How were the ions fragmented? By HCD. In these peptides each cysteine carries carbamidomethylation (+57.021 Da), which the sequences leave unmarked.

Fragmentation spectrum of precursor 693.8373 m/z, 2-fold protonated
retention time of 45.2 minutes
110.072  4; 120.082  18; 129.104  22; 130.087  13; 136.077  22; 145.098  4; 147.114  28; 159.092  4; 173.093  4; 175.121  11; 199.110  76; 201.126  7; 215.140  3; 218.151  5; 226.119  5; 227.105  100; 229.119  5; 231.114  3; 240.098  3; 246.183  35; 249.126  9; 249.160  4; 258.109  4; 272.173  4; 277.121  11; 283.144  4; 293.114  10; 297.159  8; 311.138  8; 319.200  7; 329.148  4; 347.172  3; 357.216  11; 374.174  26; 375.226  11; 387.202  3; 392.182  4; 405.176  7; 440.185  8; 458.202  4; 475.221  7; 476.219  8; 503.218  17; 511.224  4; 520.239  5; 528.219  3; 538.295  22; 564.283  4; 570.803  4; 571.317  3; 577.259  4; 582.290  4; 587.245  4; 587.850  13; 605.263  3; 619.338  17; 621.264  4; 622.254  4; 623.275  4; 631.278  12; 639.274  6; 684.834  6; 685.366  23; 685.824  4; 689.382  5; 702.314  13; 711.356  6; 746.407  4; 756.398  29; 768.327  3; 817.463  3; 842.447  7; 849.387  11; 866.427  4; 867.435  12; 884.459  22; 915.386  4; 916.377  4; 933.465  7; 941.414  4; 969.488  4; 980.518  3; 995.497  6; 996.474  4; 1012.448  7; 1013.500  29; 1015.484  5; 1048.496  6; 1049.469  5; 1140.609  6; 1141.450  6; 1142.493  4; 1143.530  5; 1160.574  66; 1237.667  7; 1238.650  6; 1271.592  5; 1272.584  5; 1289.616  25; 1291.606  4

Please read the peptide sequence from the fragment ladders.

The precursor ion (m/z 693.8373, charge 2+) has a neutral mass of 1385.660 Da.

The y ions, taken from the C-terminus, build up from water plus a proton (19.018):
y1 147.114: +128.096 = K
y2 246.183: +99.069 = V
y3 375.226: +129.043 = E
y4 538.295: +163.069 = Y
y5 685.366: +147.071 = F
y6 756.398: +71.032 = A
y7 884.459: +128.061 = Q
y8 1013.500: +129.041 = E
y9 1160.574: +147.074 = F
y10 1289.616: +129.042 = E
What remains between the final y ion and the whole peptide (MH+)? 97.05 = P

For the b series, read from the N-terminus and start from a proton (1.007):
b2 227.105: +226.098 = possibly E + P (order not shown)
b3 374.174: +147.069 = F
b4 503.218: +129.044 = E
b5 631.278: +128.060 = Q
b6 702.314: +71.036 = A
b7 849.387: +147.073 = F
b8 1012.448: +163.061 = Y
Going from the last b ion to the whole peptide (MH+ minus water): 356.21 = a gap (residues unknown)

The matching peptide is PEFEQAFYEVK; 1385.650 Da is its calculated mass.

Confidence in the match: near certain, 99%
Fragment ions: 120.08 imm F | 129.10 y1-H2O | 130.09 y1-NH3 | 136.08 imm Y | 147.11 y1 | 199.11 a2 | 201.13 EV-CO internal | 227.11 b2 | 229.12 EV internal | 240.10 EQ-H2O internal | 246.18 y2 | 249.13 EF-CO internal | 258.11 EQ internal | 277.12 EF internal | 293.11 YE internal | 311.14 EQA-H2O internal | 329.15 EQA internal | 347.17 QAF internal | 357.22 y3-H2O | 374.17 b3 | 375.23 y3 | 392.18 YEV internal | 440.19 FYE internal | 475.22 a4 | 476.22 FEQA internal | 503.22 b4 | 511.22 AFYE internal | 538.30 y4 | 631.28 b5 | 684.83 precursor-H2O(2+) | 685.37 y5 | 702.31 b6 | 756.40 y6 | 849.39 b7 | 867.44 y7-NH3 | 884.46 y7 | 995.50 y8-H2O | 996.47 y8-NH3 | 1012.45 b8 | 1013.50 y8 | 1160.57 y9 | 1272.58 y10-NH3 | 1289.62 y10